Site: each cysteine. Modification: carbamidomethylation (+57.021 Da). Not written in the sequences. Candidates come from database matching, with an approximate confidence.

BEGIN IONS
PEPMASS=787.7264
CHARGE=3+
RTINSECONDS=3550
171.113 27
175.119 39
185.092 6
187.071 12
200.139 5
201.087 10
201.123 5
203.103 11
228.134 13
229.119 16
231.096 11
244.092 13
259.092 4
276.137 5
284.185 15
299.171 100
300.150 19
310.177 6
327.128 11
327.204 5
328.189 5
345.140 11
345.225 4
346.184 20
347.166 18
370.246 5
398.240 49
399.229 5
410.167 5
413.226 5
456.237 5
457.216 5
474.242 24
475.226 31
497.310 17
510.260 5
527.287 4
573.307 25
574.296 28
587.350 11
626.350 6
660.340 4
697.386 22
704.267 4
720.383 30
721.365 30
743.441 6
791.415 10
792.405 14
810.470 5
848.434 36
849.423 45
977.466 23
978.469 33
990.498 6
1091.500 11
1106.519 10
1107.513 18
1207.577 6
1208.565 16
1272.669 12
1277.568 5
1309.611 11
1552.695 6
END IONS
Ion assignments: 175.119 = y1 +R, 347.166 = y3 +GN[Deamidated], 475.226 = y4 +Q, 574.296 = y5 +V, 721.365 = y6 +F, 792.405 = y7 +A, 849.423 = y8 +G, 978.469 = y9 +E, 1107.513 = y10 +E, 1208.565 = y11 +T, 1309.611 = y12 +T, 171.113 = b2 +GI, 299.171 = b3 +Q, 398.240 = b4 +V, 497.310 = b5 +V, 626.350 = b6 +E, 697.386 = b7 +A, 810.470 = b8 +I, 457.216 = y4-H2O, 370.246 = a4, 185.092 = TT-H2O internal, 187.071 = EG internal, 200.139 = QV-CO internal, 201.087 = EA internal, 201.123 = VE-CO internal, 203.103 = TT internal, 228.134 = QV internal, 229.119 = VE internal, 231.096 = TE internal, 259.092 = EE internal, 276.137 = GAF internal, 310.177 = VVE-H2O internal, 327.204 = QVV internal, 328.189 = VVE internal
Putative IDs:
#1 GIQVVEAINGATTEEGAFVQGN[Deamidated]R, probability 75%
#2 GIQVVEAINGATTEEGAFVQ[Deamidated]GNR, probability 10%
#3 GIQVVEAIN[Deamidated]GATTEEGAFVQGNR, probability 5%
Source protein: Antigen 43 (flu, P39180); Location: 658-680; Organism: Escherichia coli

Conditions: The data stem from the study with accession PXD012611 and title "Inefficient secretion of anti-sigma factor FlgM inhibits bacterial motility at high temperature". The material is from Escherichia coli. Recorded for this sample: run type: fraction series; material: cells; pool: peptides of all growth temperatures (37°C and 42°C); extract: high pH reversed-phase peptide fraction. Proteins were cut into peptides with trypsin. Data acquired on Q Exactive.